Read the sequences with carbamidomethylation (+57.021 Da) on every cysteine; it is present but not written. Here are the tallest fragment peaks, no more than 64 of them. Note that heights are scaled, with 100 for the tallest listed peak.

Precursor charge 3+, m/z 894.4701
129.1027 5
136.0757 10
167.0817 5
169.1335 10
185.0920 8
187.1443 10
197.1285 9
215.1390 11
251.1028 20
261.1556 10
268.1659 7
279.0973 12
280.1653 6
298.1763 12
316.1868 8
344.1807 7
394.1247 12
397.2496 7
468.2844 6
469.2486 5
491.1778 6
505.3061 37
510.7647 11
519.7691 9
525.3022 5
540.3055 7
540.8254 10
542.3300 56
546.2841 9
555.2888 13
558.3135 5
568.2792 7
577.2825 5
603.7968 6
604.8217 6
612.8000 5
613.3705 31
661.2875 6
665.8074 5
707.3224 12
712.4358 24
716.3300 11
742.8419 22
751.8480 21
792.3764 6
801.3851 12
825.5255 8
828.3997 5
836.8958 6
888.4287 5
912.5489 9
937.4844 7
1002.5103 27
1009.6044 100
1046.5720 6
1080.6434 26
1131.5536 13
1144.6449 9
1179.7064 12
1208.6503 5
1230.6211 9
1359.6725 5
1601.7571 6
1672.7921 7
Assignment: DYDPVAARQGQETAVAPSLVAPALNK
Probability correct: 99%
Formula: C117H189N33O39 | Theoretical neutral mass: 2680.3820 Da | Explained intensity: 74% | Protein: Microtubule-associated protein RP/EB family member 1 (MAPRE1, Q15691) | Organism: Homo sapiens | Measured neutral mass: 2680.388 Da | Residues the ladder does not order: D1-Y2, A7-R8, Q9-E12, P22-L24, N25-K26
Fragment annotation: 261.1556 y2, 542.3300 y5, 613.3705 y6, 712.4358 y7, 825.5255 y8, 912.5489 y9, 1009.6044 y10, 505.3061 y10++, 1080.6434 y11, 540.8254 y11++, 1179.7064 y12, 1046.5720 y21++, 1144.6449 y23++, 279.0973 b2, 394.1247 b3, 491.1778 b4, 661.2875 b6, 888.4287 b8, 665.8074 b12++, 716.3300 b13++, 751.8480 b14++, 1601.7571 b15, 801.3851 b15++, 1672.7921 b16, 836.8958 b16++, 129.1027 y1-H2O, 525.3022 y5-NH3, 707.3224 b13-H2O++, 742.8419 b14-H2O++, 792.3764 b15-H2O++, 251.1028 a2, 167.0817 int. PS-H2O, 169.1335 int. PV-CO, 185.0920 int. PS, 197.1285 int. PV, 268.1659 int. PVA, 280.1653 int. PSL-H2O, 298.1763 int. PSL, 468.2844 int. PSLVA, 136.0757 Imm-Y

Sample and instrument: The origin of the sample is Homo sapiens. Recorded for this sample: material: colorectal tissue, microdissected cells (FFPE); clinical group: cancer. Cleaved with trypsin. The fragmentation method was HCD.